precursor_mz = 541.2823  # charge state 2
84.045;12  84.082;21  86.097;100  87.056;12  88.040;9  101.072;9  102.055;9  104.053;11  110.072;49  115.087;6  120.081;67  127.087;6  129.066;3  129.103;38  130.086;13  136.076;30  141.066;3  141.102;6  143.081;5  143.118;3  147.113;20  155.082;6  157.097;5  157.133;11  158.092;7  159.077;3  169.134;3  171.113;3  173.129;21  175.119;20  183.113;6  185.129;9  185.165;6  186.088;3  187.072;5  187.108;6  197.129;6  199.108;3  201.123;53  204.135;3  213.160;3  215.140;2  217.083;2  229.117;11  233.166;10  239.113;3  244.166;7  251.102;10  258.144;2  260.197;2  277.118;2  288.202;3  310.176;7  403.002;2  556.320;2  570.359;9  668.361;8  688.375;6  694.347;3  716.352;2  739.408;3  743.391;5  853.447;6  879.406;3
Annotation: 86.097 L/I immonium, 201.123 a2, 129.103 y1-H2O, 136.076 Y immonium, 84.082 K-NH3 immonium, 147.113 y1, 130.086 y1-NH3, 87.056 N immonium, 229.117 b2, 88.040 a1, 668.361 y6, 310.176 y2, 853.447 y8, 739.408 y7
Interpretation: DLNAGTSLYK [0.99]
Formula: C47H76N12O17
Calculated mass: 1080.5451 Da
Matched intensity: 46%
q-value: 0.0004
From protein: V-type proton ATPase subunit a (PANT1444_LOCUS8176, A0A7S0EJA6)
Location: 64-73

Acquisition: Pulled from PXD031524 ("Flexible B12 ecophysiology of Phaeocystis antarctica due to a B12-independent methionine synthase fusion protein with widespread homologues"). Sample: Phaeocystis antarctica. The proteins had been digested by trypsin. Instrument | Q Exactive.